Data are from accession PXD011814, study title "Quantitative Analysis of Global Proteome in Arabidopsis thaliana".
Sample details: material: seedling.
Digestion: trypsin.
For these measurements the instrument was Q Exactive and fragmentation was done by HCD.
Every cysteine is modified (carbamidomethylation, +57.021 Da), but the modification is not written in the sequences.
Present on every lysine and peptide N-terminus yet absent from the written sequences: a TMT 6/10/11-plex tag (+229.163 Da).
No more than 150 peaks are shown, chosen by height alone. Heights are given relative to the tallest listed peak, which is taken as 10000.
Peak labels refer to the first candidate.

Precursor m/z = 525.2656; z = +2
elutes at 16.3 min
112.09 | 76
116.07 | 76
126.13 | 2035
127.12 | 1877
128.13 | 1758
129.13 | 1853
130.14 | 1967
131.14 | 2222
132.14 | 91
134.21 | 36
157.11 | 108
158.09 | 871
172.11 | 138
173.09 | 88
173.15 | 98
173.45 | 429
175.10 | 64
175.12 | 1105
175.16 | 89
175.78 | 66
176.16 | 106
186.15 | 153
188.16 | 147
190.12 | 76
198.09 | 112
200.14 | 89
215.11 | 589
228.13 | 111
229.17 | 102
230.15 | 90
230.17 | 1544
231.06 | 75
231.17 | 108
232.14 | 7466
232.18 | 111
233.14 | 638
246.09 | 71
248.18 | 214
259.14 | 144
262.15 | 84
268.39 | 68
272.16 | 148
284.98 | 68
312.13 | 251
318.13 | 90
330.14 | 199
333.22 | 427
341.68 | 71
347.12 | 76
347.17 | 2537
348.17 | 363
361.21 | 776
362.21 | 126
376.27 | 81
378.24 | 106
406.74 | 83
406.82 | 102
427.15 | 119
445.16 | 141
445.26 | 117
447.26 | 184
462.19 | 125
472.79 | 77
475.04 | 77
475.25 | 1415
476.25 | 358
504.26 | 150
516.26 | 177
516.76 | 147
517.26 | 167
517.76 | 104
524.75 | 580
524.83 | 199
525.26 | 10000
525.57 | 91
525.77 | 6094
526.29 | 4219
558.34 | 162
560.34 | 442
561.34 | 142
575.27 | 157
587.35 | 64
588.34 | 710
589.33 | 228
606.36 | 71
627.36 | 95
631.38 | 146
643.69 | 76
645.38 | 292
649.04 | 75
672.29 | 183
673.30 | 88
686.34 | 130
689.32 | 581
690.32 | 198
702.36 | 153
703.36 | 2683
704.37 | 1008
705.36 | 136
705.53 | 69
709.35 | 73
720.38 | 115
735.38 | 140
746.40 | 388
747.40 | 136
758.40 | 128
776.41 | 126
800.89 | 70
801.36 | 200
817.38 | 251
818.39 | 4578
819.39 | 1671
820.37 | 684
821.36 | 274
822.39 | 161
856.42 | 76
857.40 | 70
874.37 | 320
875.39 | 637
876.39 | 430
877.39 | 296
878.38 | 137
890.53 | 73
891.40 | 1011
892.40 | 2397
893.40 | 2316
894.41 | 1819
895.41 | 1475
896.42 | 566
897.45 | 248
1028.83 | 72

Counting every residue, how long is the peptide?
7 amino acid residues.

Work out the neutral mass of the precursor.
Applying (m/z − 1.00728) × 2 yields 1048.517 Da.

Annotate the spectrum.
175.12 y1, 232.14 y2, 347.17 y3, 575.27 y5, 689.32 y6, 361.21 b1, 475.25 b2, 588.34 b3, 703.36 b4, 818.39 b5, 157.11 y1-H2O, 158.09 y1-NH3, 215.11 y2-NH3, 330.14 y3-NH3, 445.16 y4-NH3, 672.29 y6-NH3, 686.34 b4-NH3, 801.36 b5-NH3, 857.40 b6-H2O, 333.22 a1, 447.26 a2, 560.34 a3, 516.26 prec-H2O^2+, 516.76 prec-NH3^2+, 525.26 prec^2+, 200.14 internal NI-CO, 228.13 internal NI, 231.06 internal DD, 112.09 immonium R-NH3, 230.17 cleaved tag, 126.13 reporter ion, 127.12 reporter ion, 128.13 reporter ion, 129.13 reporter ion, 130.14 reporter ion, 131.14 reporter ion, 132.14 reporter ion 13C, 231.17 cleaved tag 13C, 233.14 y2 13C, 348.17 y3 13C, 362.21 b1 13C, 476.25 b2 13C, 517.26 prec-NH3^2+ 13C, 517.76 prec-NH3^2+ 13C2, 525.77 prec^2+ 13C, 690.32 y6 13C, 704.37 b4 13C, 705.36 b4 13C2, 819.39 b5 13C

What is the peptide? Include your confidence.
#1 MNIDDGR, probability 0.99

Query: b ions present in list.
b1, b2, b3, b4 and b5.

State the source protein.
UDP-glucuronic acid decarboxylase 3 (UXS3, Q9FIE8), residues 208 to 214; the same sequence is also encoded elsewhere (other genes: 4).

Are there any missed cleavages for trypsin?
Count: 0.